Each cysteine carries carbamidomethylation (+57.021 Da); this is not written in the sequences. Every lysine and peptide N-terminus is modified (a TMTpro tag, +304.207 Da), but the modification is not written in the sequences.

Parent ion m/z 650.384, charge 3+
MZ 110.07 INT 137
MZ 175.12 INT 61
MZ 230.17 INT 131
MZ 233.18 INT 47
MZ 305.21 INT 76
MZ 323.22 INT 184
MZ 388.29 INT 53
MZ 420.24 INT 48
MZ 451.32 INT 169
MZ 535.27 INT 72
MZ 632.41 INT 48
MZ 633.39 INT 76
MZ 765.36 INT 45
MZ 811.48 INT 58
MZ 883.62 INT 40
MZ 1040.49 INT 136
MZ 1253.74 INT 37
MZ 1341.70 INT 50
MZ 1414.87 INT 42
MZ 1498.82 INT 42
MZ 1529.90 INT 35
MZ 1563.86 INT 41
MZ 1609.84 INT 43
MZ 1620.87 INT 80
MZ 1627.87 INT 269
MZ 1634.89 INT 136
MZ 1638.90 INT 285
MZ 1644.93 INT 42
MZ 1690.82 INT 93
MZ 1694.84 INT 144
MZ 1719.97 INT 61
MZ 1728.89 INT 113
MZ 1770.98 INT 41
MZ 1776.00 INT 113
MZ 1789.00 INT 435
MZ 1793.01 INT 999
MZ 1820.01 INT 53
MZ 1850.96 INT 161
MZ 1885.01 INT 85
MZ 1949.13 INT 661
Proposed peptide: DDTESTLKK (90%)
Monoisotopic mass: 1948.1299 Da; Intensity explained: 23%; Bond coverage: 5 of 8; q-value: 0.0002; Source protein: Symplekin scaffold protein (Sympk, A0A0G2K1E5)
Ion assignments:
ion	m/z
cleaved tag	305.21
b1	420.24
y1	451.32
b2	535.27
b4	765.36
y2	883.62
y7	1414.87
b8	1498.82
y8	1529.90
p	1949.13

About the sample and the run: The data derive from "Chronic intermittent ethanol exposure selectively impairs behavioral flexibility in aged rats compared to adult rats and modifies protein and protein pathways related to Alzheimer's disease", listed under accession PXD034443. In terms of species, the sample is from Rattus norvegicus. The sample: material: hippocampus; time: young adult (8 weeks old at start); tmt mix: ethanol gavage and water gavage rats; fraction: 23. The digestion used trypsin. Spectra from Q Exactive HF.